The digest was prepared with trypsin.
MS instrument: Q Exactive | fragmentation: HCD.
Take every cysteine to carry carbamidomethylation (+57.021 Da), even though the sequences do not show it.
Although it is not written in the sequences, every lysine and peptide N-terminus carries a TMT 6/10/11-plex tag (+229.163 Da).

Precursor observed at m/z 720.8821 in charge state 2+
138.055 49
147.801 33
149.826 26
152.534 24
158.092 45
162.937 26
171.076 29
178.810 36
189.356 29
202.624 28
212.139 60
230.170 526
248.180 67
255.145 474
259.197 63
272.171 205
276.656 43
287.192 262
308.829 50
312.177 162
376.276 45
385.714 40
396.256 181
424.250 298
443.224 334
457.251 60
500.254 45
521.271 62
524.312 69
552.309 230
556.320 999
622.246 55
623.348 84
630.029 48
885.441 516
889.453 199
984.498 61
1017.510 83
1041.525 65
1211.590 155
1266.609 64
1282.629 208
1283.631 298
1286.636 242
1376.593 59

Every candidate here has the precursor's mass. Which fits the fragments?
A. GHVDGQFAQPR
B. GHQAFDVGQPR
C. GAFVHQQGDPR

(B)

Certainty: 99%
Peak assignments:
| m/z | ion |
|---|---|
| 158.09 | y1-NH3 |
| 230.17 | whole tag |
| 255.15 | y2-NH3 |
| 259.20 | a1 |
| 272.17 | y2 |
| 287.19 | b1 |
| 385.71 | b5++ |
| 396.26 | a2 |
| 424.25 | b2 |
| 443.22 | b6++ |
| 457.25 | y4 |
| 500.25 | y9-H2O++ |
| 521.27 | b8++ |
| 524.31 | a3 |
| 552.31 | b3 |
| 556.32 | y5 |
| 623.35 | b4 |
| 885.44 | b6 |
| 889.45 | y8 |
| 1017.51 | y9 |
| 1041.53 | b8 |